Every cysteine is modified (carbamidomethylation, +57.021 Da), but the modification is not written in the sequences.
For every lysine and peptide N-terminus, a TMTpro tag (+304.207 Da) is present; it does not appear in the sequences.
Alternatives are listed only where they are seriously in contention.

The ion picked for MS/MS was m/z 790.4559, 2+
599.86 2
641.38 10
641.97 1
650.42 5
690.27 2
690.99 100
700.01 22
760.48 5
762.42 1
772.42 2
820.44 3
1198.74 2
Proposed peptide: GWVIPVEITVY [0.60]
Interpreted peaks: 760.48 = b4 | 820.44 = y7 | 1198.74 = b8

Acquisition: The sample was sourced from Streptomyces formicae. Sample details: material: whole-cell biomass; medium: SFM agar; time: 5 days growth. Enzymatic digestion was performed using trypsin. For these measurements the instrument was Orbitrap Eclipse and fragmentation was done by CID. Low-resolution MS/MS; allow 0.5 m/z on fragment masses.